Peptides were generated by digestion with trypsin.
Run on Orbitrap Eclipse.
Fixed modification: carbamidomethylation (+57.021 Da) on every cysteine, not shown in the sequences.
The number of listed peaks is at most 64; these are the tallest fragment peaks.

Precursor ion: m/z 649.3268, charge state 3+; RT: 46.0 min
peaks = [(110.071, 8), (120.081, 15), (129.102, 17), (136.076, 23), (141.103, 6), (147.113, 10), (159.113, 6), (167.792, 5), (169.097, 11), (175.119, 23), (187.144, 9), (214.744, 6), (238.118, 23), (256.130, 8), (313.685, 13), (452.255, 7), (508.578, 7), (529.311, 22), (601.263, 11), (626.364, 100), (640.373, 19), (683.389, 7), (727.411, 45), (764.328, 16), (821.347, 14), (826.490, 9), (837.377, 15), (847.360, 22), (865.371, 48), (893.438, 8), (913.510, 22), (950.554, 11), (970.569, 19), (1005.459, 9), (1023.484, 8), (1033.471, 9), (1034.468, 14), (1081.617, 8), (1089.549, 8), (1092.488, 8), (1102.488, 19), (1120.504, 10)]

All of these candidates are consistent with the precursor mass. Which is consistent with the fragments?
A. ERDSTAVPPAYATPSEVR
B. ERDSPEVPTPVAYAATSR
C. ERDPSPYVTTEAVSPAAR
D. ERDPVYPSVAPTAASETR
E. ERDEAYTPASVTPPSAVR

E, i.e. ERDEAYTPASVTPPSAVR.

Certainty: 99%
Matched peaks:
- imm Y, 136.076
- int PA-28, 141.103
- int PA, 169.097
- y1, 175.119
- int PAS-18, 238.118
- int PAS, 256.130
- y6^2, 313.685
- int PPSAV, 452.255
- y5, 529.311
- b5, 601.263
- y6, 626.364
- y7, 727.411
- b6, 764.328
- y8, 826.490
- a7, 837.377
- b7-18, 847.360
- b7, 865.371
- y9, 913.510
- b9, 1033.471
- y11, 1081.617
- b10-18, 1102.488
- b10, 1120.504